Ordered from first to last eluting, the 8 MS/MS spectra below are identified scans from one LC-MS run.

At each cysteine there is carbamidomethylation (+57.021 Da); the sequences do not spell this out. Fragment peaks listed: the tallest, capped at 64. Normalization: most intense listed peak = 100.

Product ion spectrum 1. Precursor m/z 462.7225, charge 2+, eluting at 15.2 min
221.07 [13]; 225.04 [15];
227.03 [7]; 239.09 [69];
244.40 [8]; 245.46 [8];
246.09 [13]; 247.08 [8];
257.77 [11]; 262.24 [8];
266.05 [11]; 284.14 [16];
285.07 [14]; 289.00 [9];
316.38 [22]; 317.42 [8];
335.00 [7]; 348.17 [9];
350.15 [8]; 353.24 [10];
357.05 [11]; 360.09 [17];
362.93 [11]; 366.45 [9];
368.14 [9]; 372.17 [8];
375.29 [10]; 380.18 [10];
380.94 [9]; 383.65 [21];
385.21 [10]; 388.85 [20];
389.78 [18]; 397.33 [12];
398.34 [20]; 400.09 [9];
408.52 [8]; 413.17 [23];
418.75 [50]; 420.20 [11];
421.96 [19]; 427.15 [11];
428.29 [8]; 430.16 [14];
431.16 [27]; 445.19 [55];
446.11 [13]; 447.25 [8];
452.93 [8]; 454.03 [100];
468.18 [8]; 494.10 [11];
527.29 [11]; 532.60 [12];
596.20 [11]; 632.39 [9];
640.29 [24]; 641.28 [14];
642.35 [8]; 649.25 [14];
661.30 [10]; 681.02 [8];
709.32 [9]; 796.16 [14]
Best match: M(ox)HELNHK
Reliability: 99%
Annotation:
| m/z | ion |
|---|---|
| 284.14 | y(2) +HK |
| 398.34 | y(3) +N |
| 640.29 | y(5) +EL |
| 285.07 | b(2) +M(ox)H |
| 527.29 | b(4) +EL |
| 454.03 | parent-H2O 2+ |

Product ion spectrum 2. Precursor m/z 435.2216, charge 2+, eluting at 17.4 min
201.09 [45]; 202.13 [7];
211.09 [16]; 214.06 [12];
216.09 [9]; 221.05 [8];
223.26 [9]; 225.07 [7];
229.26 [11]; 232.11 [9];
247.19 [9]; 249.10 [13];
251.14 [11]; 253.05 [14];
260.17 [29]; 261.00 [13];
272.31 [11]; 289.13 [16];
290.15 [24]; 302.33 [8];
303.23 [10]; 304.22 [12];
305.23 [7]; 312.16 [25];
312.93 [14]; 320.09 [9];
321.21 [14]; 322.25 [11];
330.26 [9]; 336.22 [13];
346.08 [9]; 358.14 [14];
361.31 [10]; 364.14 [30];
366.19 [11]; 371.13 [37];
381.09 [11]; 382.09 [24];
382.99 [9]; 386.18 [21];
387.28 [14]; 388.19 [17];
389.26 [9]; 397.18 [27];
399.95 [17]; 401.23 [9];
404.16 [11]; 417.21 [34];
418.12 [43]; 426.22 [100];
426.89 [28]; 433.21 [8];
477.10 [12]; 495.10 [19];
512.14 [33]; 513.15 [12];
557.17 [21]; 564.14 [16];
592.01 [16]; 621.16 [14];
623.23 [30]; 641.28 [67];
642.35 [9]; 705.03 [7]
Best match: EVEDHLK
Reliability: 95%
Annotation:
| m/z | ion |
|---|---|
| 260.17 | y(2) +LK |
| 397.18 | y(3) +H |
| 512.14 | y(4) +D |
| 641.28 | y(5) +E |
| 371.13 | y(6) 2+ +V |
| 229.26 | b(2) +EV |
| 358.14 | b(3) +E |
| 211.09 | b(2)-H2O |
| 705.03 | b(6)-H2O |
| 201.09 | a(2) |
| 330.26 | a(3) |
| 426.22 | parent-H2O 2+ |
| 513.15 | y(4) iso1 |
| 642.35 | y(5) iso1 |

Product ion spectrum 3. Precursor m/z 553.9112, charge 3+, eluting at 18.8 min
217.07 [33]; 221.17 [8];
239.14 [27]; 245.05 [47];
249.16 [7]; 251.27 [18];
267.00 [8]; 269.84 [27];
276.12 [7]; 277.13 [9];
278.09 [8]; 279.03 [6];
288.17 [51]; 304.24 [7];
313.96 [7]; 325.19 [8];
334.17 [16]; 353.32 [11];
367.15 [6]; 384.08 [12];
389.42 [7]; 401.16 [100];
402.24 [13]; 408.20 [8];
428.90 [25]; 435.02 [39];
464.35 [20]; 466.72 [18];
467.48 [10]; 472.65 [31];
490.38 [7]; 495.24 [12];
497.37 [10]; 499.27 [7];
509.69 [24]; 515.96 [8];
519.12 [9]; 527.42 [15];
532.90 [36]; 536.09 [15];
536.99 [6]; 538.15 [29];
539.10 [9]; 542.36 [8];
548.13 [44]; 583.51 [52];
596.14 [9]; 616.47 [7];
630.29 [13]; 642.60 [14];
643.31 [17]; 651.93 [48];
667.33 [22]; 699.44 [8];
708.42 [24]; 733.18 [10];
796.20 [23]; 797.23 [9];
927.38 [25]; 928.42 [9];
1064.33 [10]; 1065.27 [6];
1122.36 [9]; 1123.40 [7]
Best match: DELHTHMEEHPER
Reliability: 99%
Annotation:
| m/z | ion |
|---|---|
| 304.24 | y(2) +ER |
| 401.16 | y(3) +P |
| 538.15 | y(4) +H |
| 269.84 | y(4) 2+ |
| 667.33 | y(5) +E |
| 334.17 | y(5) 2+ |
| 796.20 | y(6) +E |
| 927.38 | y(7) +M |
| 464.35 | y(7) 2+ |
| 1064.33 | y(8) +H |
| 532.90 | y(8) 2+ |
| 583.51 | y(9) 2+ +T |
| 651.93 | y(10) 2+ +H |
| 435.02 | y(10) 3+ |
| 708.42 | y(11) 2+ +L |
| 472.65 | y(11) 3+ |
| 245.05 | b(2) +DE |
| 495.24 | b(4) +LH |
| 596.14 | b(5) +T |
| 733.18 | b(6) +H |
| 367.15 | b(6) 2+ |
| 497.37 | b(8) 2+ +ME |
| 1122.36 | b(9) +E |
| 630.29 | b(10) 2+ +H |
| 699.44 | y(11)-H2O 2+ |
| 217.07 | a(2) |
| 548.13 | parent-H2O 3+ |
| 402.24 | y(3) iso1 |
| 539.10 | y(4) iso1 |
| 797.23 | y(6) iso1 |
| 928.42 | y(7) iso1 |
| 1065.27 | y(8) iso1 |
| 1123.40 | b(9) iso1 |

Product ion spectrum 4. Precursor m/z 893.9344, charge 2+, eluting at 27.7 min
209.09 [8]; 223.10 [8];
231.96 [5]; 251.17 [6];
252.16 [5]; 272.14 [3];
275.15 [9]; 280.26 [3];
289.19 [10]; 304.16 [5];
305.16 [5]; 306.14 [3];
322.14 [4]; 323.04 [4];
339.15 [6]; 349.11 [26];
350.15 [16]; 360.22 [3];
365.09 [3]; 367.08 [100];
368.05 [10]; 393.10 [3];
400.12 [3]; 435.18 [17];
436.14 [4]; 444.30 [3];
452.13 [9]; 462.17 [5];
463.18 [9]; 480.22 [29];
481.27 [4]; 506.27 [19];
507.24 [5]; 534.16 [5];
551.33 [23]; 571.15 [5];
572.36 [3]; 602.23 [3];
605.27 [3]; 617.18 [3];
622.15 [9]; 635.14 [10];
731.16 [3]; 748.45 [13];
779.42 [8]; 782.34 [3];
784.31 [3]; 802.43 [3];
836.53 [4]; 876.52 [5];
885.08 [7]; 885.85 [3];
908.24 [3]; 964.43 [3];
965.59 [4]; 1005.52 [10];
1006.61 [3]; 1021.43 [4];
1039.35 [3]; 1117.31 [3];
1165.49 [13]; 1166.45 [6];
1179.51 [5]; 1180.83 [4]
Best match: DNHIAACGSILEACKK
Reliability: 99%
Annotation:
| m/z | ion |
|---|---|
| 275.15 | y(2) +KK |
| 435.18 | y(3) +C |
| 506.27 | y(4) +A |
| 635.14 | y(5) +E |
| 748.45 | y(6) +L |
| 1005.52 | y(9) +GSI |
| 1165.49 | y(10) +C |
| 779.42 | y(14) 2+ |
| 367.08 | b(3) +DNH |
| 480.22 | b(4) +I |
| 551.33 | b(5) +A |
| 622.15 | b(6) +A |
| 782.34 | b(7) +C |
| 1039.35 | b(10) +GSI |
| 617.18 | y(5)-H2O |
| 349.11 | b(3)-H2O |
| 462.17 | b(4)-H2O |
| 463.18 | b(4)-NH3 |
| 534.16 | b(5)-NH3 |
| 605.27 | b(6)-NH3 |
| 908.24 | b(9)-H2O |
| 1021.43 | b(10)-H2O |
| 339.15 | a(3) |
| 452.13 | a(4) |
| 368.05 | b(3) iso1 |
| 436.14 | y(3) iso1 |
| 481.27 | b(4) iso1 |
| 507.24 | y(4) iso1 |
| 1006.61 | y(9) iso1 |
| 1166.45 | y(10) iso1 |

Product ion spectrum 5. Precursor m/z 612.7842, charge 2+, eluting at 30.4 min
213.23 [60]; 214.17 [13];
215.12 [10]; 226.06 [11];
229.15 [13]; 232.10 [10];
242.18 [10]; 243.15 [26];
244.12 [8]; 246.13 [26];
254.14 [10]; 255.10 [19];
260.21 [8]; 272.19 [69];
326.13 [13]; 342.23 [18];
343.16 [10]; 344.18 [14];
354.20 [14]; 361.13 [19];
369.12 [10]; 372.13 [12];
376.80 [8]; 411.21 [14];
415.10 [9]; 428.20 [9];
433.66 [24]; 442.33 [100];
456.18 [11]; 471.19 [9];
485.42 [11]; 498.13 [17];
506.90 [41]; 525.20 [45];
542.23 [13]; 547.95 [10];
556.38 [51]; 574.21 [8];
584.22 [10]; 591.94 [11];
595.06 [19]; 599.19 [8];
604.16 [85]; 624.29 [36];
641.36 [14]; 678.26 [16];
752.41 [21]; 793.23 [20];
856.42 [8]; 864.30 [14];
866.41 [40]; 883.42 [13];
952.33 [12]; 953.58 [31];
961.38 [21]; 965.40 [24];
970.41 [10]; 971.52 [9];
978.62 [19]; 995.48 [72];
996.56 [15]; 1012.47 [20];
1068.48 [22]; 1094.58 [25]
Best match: QMTADSMVDVK
Reliability: 99%
Annotation:
| m/z | ion |
|---|---|
| 246.13 | y(2) +VK |
| 678.26 | y(6) |
| 793.23 | y(7) +D |
| 965.40 | y(9) +TA |
| 229.15 | y(2)-NH3 |
| 574.21 | y(5)-NH3 |
| 415.10 | b(4)-NH3 |
| 961.38 | b(9)-H2O |
| 232.10 | a(2) |
| 344.18 | y(3)-NH3 or b(3)-NH3 |
| 361.13 | b(3) or y(3) |
| 864.30 | b(8) or y(8) |
| 604.16 | parent-H2O 2+ |

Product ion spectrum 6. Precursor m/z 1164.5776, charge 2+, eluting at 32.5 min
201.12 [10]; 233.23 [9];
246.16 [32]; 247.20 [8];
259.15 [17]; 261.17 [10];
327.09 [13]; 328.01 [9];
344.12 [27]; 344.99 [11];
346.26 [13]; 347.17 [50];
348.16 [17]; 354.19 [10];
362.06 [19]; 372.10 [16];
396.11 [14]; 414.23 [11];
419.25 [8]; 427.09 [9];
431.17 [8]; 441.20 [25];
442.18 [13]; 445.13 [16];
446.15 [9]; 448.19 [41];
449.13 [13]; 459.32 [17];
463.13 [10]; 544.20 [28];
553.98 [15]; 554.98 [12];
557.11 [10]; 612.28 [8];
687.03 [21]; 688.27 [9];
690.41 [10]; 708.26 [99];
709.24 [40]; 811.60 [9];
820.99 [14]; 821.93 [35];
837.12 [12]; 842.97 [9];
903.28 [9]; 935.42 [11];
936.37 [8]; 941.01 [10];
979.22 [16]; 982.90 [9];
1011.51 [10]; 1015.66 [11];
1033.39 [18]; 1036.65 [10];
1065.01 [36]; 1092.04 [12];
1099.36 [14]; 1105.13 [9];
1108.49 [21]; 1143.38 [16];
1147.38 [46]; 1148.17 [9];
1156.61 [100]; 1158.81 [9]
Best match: LSGNSIDTNNGYRVEPYTTVK
Reliability: 99%
Annotation:
| m/z | ion |
|---|---|
| 246.16 | y(2) +VK |
| 347.17 | y(3) +T |
| 448.19 | y(4) +T |
| 708.26 | y(6) +PY |
| 935.42 | y(16) 2+ |
| 1065.01 | y(19) 2+ +GNS |
| 201.12 | b(2) +LS |
| 372.10 | b(4) +GN |
| 459.32 | b(5) +S |
| 354.19 | b(4)-H2O |
| 441.20 | b(5)-H2O |
| 344.12 | a(4) |
| 544.20 | a(6) |
| 431.17 | a(5) or y(4)-NH3 |
| 449.13 | y(4) iso1 |
| 709.24 | y(6) iso1 |

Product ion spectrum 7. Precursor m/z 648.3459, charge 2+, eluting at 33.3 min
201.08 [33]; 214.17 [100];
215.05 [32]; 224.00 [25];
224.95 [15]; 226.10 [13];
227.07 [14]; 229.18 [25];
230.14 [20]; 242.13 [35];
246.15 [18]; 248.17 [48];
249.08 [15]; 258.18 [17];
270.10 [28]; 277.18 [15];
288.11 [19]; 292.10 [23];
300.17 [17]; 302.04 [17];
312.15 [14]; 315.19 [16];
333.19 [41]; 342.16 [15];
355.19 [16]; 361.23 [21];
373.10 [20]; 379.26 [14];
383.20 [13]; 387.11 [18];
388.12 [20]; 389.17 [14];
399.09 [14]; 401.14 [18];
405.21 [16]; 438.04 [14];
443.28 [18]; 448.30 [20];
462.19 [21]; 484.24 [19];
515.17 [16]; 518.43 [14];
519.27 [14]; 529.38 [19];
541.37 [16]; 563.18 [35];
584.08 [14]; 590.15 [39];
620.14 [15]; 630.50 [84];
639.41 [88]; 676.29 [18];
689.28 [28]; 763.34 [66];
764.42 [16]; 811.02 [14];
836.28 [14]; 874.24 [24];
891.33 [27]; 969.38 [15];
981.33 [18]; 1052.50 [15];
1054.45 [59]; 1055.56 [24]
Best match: QIYQSITESVK
Reliability: 99%
Annotation:
| m/z | ion |
|---|---|
| 246.15 | y(2) +VK |
| 333.19 | y(3) +S |
| 462.19 | y(4) +E |
| 563.18 | y(5) +T |
| 676.29 | y(6) +I |
| 763.34 | y(7) +S |
| 891.33 | y(8) +Q |
| 1054.45 | y(9) +Y |
| 242.13 | b(2) +QI |
| 405.21 | b(3) +Y |
| 620.14 | b(5) +QS |
| 224.00 | b(2)-H2O |
| 387.11 | b(3)-H2O |
| 388.12 | b(3)-NH3 |
| 515.17 | b(4)-H2O |
| 214.17 | a(2) |
| 639.41 | parent-H2O 2+ |
| 764.42 | y(7) iso1 |
| 1055.56 | y(9) iso1 |

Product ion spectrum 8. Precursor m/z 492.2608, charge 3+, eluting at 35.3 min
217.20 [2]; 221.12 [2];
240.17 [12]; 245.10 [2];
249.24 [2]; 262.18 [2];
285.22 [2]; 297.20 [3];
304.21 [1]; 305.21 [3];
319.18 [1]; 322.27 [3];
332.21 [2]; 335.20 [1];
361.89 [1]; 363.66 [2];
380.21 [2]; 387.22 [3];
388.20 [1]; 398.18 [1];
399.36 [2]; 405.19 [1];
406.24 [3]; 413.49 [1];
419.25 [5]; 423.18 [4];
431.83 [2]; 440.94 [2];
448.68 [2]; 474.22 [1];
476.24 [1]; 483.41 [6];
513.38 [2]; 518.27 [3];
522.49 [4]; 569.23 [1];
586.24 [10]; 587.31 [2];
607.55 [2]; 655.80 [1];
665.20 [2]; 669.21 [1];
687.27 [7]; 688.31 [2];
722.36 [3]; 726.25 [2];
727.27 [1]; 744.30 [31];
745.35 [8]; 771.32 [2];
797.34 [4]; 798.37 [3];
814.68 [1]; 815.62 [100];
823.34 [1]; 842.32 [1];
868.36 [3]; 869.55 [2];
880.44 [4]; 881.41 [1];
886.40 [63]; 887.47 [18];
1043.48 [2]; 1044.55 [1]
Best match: FNGLYGTGFVSGKK
Reliability: 90%
Annotation:
| m/z | ion |
|---|---|
| 419.25 | y(4) |
| 518.27 | y(5) +V |
| 722.36 | y(7) +GF |
| 880.44 | y(9) +GT |
| 522.49 | y(10) 2+ +Y |
| 607.55 | y(12) 2+ +GL |
| 262.18 | b(2) +FN |
| 513.38 | y(10)-H2O 2+ |
| 881.41 | y(9) iso1 |

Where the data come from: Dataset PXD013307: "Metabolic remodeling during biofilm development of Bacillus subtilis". The specimen is from Bacillus subtilis subsp. subtilis NCIB 3610 = ATCC 6051 = DSM 10. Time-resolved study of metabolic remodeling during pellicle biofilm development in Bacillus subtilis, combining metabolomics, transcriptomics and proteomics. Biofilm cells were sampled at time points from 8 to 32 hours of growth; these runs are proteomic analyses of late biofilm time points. Sample details: strain: NCIB 3610; material: pellicle biofilm cells; time: 28 h. enzyme=trypsin. Fragmentation | HCD. Expect fragment mass errors of up to 0.5 m/z.